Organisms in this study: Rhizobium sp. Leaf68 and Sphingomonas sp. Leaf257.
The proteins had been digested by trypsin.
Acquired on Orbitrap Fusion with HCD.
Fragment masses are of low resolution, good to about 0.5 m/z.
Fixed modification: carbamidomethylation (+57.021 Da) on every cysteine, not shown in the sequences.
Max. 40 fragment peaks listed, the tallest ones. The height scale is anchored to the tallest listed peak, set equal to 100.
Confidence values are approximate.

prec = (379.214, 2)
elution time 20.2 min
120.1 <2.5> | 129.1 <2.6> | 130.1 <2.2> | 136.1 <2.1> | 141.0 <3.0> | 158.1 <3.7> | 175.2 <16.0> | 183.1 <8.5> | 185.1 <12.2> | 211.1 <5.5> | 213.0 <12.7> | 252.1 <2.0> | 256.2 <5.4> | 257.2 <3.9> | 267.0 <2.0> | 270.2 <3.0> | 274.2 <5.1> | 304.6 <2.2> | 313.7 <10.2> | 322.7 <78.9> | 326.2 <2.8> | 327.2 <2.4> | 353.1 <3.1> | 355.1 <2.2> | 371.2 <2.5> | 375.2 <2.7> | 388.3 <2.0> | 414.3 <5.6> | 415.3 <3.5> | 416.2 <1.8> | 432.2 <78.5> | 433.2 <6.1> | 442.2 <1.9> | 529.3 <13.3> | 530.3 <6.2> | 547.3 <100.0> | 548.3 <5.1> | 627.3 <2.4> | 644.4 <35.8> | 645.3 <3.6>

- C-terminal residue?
  R (arginine).

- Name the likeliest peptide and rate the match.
  LPDGTVR (99%)

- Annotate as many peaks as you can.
  175.2 -> y1, 375.2 -> y3, 432.2 -> y4, 547.3 -> y5, 644.4 -> y6, 322.7 -> y6++, 211.1 -> b2, 326.2 -> b3, 158.1 -> y1-NH3, 256.2 -> y2-H2O, 414.3 -> y4-H2O, 529.3 -> y5-H2O, 627.3 -> y6-NH3, 313.7 -> y6-H2O++, 183.1 -> a2, 433.2 -> y4 iso1, 548.3 -> y5 iso1, 645.3 -> y6 iso1

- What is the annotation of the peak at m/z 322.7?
  Ion: y6++. m/z: 322.7. Corresponds to the last 6 residues (PDGTVR), charge 2+.

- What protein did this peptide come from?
  Lon protease (lon, A0A7Y7UT87, Sphingomonas sanguinis), residues 77 to 83; the same sequence is also encoded elsewhere (other genes: 1).

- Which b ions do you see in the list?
  b2 and b3.